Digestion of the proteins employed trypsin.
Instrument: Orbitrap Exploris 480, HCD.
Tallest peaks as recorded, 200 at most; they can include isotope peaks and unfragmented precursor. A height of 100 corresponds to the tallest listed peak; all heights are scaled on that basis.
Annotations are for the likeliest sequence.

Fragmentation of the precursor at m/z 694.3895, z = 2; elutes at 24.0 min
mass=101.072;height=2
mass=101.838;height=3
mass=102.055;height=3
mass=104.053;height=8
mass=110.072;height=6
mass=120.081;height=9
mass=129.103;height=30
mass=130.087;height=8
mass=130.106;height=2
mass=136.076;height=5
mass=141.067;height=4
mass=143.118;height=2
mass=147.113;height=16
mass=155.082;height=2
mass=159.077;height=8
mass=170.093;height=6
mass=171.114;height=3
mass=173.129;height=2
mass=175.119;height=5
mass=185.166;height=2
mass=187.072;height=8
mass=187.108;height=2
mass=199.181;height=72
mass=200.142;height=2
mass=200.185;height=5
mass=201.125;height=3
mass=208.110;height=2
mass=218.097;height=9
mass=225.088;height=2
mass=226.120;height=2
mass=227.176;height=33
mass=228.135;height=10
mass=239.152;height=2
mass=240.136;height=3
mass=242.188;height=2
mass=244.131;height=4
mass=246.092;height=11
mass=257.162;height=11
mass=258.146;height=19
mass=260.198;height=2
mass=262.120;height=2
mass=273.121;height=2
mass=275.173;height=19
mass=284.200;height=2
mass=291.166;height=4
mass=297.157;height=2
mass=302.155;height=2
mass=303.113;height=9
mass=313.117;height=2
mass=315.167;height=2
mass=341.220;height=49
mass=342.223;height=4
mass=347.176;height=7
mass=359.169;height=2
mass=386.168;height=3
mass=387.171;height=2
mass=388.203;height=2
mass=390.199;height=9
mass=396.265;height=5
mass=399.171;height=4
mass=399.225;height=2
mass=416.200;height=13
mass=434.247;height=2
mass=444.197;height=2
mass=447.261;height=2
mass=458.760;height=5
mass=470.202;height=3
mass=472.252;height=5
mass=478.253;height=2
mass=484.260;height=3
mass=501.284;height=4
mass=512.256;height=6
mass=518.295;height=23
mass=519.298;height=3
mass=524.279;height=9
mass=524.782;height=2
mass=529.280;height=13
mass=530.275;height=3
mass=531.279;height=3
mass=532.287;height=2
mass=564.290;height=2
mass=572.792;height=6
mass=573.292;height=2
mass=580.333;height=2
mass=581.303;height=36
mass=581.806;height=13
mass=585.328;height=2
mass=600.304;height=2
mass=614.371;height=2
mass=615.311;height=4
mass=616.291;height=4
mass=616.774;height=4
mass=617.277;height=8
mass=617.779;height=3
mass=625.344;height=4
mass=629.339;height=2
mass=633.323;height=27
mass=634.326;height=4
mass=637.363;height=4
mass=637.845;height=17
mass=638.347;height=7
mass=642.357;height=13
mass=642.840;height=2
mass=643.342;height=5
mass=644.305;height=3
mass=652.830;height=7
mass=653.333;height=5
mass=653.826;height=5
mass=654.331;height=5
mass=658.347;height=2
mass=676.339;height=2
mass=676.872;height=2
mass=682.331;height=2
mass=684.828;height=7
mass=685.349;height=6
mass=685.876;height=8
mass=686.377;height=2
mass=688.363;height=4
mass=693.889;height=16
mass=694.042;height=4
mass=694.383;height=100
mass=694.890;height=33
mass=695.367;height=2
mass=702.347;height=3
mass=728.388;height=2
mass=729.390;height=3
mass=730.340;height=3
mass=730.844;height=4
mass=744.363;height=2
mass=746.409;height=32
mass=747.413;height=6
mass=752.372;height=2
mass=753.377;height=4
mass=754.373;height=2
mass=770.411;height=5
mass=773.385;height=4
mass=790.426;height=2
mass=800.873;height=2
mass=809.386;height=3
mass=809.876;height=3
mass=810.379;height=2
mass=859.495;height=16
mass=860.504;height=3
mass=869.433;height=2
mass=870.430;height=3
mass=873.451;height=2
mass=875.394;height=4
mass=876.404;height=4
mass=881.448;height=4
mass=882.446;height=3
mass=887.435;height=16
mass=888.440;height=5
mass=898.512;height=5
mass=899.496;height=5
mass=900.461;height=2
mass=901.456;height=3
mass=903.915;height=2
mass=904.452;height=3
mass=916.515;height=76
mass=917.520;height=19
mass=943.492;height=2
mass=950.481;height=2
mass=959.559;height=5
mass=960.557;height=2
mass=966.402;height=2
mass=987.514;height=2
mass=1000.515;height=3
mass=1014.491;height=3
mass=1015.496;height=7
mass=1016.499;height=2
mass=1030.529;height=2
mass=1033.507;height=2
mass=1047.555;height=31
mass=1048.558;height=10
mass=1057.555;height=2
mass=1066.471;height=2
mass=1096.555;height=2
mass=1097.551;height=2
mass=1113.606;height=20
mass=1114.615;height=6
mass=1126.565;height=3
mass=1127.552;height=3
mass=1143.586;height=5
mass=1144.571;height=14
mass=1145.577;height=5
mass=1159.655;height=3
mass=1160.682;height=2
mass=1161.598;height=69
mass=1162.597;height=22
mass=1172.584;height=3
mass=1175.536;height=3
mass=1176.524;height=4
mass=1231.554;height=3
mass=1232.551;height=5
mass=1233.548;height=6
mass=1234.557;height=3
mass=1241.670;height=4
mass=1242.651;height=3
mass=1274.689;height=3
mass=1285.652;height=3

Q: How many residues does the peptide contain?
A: A total of 12 residues.

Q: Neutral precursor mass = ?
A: Take the m/z, subtract 1.00728, multiply what remains by 2, and you get 1386.764 Da.

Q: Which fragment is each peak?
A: 147.11 -> y(1) +K | 275.17 -> y(2) +Q | 390.20 -> y(3) +D | 518.30 -> y(4) +K | 633.32 -> y(5) +D | 746.41 -> y(6) +I | 859.50 -> y(7) +L | 916.52 -> y(8) +G | 458.76 -> y(8)++ | 1047.56 -> y(9) +M | 524.28 -> y(9)++ | 1161.60 -> y(10) +N | 581.30 -> y(10)++ | 1274.69 -> y(11) +I | 637.85 -> y(11)++ | 227.18 -> b(2) +LI | 341.22 -> b(3) +N | 529.28 -> b(5) +MG | 1113.61 -> b(10) | 1241.67 -> b(11) +Q | 129.10 -> y(1)-H2O | 130.09 -> y(1)-NH3 | 257.16 -> y(2)-H2O | 258.15 -> y(2)-NH3 | 615.31 -> y(5)-H2O | 616.29 -> y(5)-NH3 | 899.50 -> y(8)-NH3 | 1030.53 -> y(9)-NH3 | 1143.59 -> y(10)-H2O | 1144.57 -> y(10)-NH3 | 572.79 -> y(10)-NH3++ | 512.26 -> b(5)-NH3 | 625.34 -> b(6)-NH3 | 199.18 -> a(2) | 501.28 -> a(5) | 685.88 -> precursor-NH3++ | 694.38 -> precursor++ | 143.12 -> int GL-CO | 171.11 -> int GL | 200.14 -> int IN-CO | 218.10 -> int NM-CO | 228.14 -> int IN | 244.13 -> int DK | 246.09 -> int NM | 284.20 -> int GLI | 302.16 -> int MGL | 303.11 -> int NMG | 399.23 -> int GLID | 416.20 -> int INMG | 101.07 -> imm Q | 104.05 -> imm M | 130.11 -> y(1)-H2O isotope | 200.19 -> a(2) isotope | 342.22 -> b(3) isotope | 519.30 -> y(4) isotope | 524.78 -> y(9)++ isotope | 573.29 -> y(10)-NH3++ isotope | 581.81 -> y(10)++ isotope | 634.33 -> y(5) isotope | 638.35 -> y(11)++ isotope | 686.38 -> precursor-NH3++ isotope | 694.89 -> precursor++ isotope | 747.41 -> y(6) isotope | 860.50 -> y(7) isotope | 917.52 -> y(8) isotope | 1048.56 -> y(9) isotope | 1114.62 -> b(10) isotope | 1145.58 -> y(10)-NH3 isotope | 1162.60 -> y(10) isotope

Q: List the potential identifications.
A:
1. LINMGLIDKDQK (confidence 99%)

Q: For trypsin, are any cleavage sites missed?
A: 1: after K9.

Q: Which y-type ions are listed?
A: y1, y2, y3, y4, y5, y6, y7, y8, y9, y10 and y11.

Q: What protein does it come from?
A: Threonine synthase (thrC, Q6M0Y3, Methanococcus maripaludis), residues 354 to 365.

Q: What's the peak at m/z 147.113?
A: The identity of the m/z 147.113 peak is y(1): the last residue (K), charge 1+.